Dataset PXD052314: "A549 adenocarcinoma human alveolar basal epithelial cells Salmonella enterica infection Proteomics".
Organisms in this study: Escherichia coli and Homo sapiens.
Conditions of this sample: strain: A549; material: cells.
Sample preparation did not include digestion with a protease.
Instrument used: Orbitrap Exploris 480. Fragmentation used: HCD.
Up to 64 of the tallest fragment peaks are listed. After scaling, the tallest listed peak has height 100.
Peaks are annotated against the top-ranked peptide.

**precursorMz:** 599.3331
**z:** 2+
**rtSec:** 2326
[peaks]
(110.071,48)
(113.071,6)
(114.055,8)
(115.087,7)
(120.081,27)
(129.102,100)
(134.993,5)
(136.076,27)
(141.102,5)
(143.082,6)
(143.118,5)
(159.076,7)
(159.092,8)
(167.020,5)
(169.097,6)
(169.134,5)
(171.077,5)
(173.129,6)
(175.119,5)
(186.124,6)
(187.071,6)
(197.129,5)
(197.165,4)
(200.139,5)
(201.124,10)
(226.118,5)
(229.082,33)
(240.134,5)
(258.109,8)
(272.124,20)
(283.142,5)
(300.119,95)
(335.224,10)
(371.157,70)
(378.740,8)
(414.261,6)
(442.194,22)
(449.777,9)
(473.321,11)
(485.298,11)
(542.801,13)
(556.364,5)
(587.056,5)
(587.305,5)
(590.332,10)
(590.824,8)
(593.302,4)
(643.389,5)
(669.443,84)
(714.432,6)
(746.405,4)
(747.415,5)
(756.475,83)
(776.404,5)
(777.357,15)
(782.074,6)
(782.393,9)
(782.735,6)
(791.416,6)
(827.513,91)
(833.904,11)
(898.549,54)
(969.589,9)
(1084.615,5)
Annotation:
  473.321 y4
  669.443 y6 +PV
  335.224 y6++
  756.475 y7 +S
  378.740 y7++
  827.513 y8 +A
  414.261 y8++
  898.549 y9 +A
  449.777 y9++
  969.589 y10 +A
  485.298 y10++
  1084.615 y11 +D
  114.055 b1 +[Acetyl]-A
  229.082 b2 +D
  300.119 b3 +A
  371.157 b4 +A
  442.194 b5 +A
  272.124 a3
  590.332 p-H2O++
  590.824 p-NH3++
  115.087 int AA-CO
  143.082 int AA
  159.076 int AS
  169.134 int PV-CO
  186.124 int GK
  187.071 int DA
  197.129 int PV
  258.109 int DAA
Assignment: [Acetyl]-ADAAASPVGKRL
Estimated confidence: high, 99%
Monoisotopic mass: 1196.6513 Da; Mass error: +0.3 ppm; Bond coverage: 7 of 11